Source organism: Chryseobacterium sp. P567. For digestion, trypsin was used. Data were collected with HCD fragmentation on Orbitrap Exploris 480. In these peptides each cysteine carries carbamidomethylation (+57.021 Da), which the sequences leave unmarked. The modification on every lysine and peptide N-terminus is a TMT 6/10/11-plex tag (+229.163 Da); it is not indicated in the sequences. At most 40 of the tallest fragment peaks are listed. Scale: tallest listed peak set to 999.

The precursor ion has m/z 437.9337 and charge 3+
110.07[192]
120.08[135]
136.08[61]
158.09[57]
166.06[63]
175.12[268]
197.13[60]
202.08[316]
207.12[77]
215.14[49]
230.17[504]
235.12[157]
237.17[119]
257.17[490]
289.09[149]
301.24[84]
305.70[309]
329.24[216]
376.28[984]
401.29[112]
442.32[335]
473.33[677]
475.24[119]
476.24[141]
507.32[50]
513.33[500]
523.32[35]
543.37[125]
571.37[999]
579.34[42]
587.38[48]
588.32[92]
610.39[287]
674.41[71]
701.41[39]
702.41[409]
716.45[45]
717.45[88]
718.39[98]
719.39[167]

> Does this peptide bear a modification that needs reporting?
Negative.

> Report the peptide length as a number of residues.
The peptide is 7 residues long.

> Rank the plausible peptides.
VIEMPHK
P(correct): 99%

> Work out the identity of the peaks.
110.07	H immonium
207.12	int. PH-CO
230.17	tag ion
235.12	int. PH
257.17	y2++
301.24	a1
305.70	y3++
329.24	b1
376.28	y1
442.32	b2
513.33	y2
543.37	a3
571.37	b3
610.39	y3
674.41	a4
702.41	b4

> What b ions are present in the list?
b1, b2, b3 and b4.